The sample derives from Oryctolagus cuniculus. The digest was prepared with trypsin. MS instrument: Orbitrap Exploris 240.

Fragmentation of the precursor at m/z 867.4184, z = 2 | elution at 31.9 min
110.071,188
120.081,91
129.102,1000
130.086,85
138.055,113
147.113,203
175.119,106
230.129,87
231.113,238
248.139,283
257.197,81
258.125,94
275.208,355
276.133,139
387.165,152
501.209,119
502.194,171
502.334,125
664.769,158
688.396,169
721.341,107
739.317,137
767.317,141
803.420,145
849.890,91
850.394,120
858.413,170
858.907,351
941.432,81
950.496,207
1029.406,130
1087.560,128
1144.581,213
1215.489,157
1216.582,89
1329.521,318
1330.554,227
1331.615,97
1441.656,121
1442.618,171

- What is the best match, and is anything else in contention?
  - QFQDAGHFDADNIKK: 99%

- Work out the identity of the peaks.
  110.071 Imm-H; 120.081 Imm-F; 129.102 y1-H2O; 130.086 y1-NH3; 147.113 y1; 248.139 a2; 257.197 y2-H2O; 258.125 b2-H2O; 275.208 y2; 276.133 b2; 387.165 b3-NH3; 501.209 b4-H2O; 502.194 b4-NH3; 502.334 y4; 664.769 b12-H2O++; 688.396 y6; 721.341 y13-NH3++; 767.317 b7-NH3; 803.420 y7; 858.413 p-H2O++; 858.907 p-NH3++; 950.496 y8; 1029.406 b9-NH3; 1087.560 y9; 1144.581 y10; 1215.489 b11-NH3; 1329.521 b12-NH3; 1441.656 y13-NH3; 1442.618 b13-NH3

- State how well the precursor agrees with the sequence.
  The calculated m/z equals 867.4157; accordingly, the error equals +3.1 ppm.

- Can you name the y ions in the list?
  y1, y2, y4, y6, y7, y8, y9 and y10.